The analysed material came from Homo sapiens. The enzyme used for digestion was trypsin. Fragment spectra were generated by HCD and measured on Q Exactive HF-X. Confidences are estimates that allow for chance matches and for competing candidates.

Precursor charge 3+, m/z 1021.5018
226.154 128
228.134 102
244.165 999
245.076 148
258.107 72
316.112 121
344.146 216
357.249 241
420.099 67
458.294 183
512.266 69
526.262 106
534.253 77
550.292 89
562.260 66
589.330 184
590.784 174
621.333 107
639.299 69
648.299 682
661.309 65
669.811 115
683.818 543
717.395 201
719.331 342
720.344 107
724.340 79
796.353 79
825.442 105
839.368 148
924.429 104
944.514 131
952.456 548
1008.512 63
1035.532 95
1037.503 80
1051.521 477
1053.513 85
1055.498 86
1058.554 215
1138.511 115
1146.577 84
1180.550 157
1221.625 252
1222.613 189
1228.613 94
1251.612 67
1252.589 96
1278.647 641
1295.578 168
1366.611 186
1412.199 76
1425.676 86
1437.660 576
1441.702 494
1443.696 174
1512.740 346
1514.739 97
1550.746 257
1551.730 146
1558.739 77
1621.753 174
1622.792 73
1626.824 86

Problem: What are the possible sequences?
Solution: ADIIHACDIVEDAAIAYGYNNIQMTLPK
Probability correct: 99%

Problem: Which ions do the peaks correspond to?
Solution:
| m/z | ion |
|---|---|
| 244.165 | y2 |
| 648.299 | b12²⁺ |
| 1278.647 | y11 |
| 1437.660 | b14 |
| 952.456 | b9 |
| 683.818 | b13²⁺ |
| 1441.702 | y12 |
| 1051.521 | b10 |
| 1512.740 | y13 |
| 719.331 | b14²⁺ |
| 1550.746 | b15 |
| 1221.625 | y10 |
| 357.249 | y3 |
| 344.146 | internal-VED |
| 1058.554 | y9 |
| 717.395 | y6 |
| 1366.611 | b13 |
| 589.330 | y5 |
| 458.294 | y4 |
| 590.784 | b11²⁺ |
| 1295.578 | b12 |
| 1180.550 | b11 |
| 245.076 | internal-ED |
| 839.368 | b8 |
| 944.514 | y8 |
| 226.154 | y2-H2O |
| 316.112 | internal-EDA |
| 621.333 | b6 |
| 526.262 | b10²⁺ |
| 228.134 | internal-NI |
| 550.292 | b5 |
| 724.340 | b7 |
| 258.107 | internal-DAA |
| 639.299 | b12-H2O²⁺ |

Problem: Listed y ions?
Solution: y2, y3, y4, y5, y6, y8, y9, y10, y11, y12 and y13.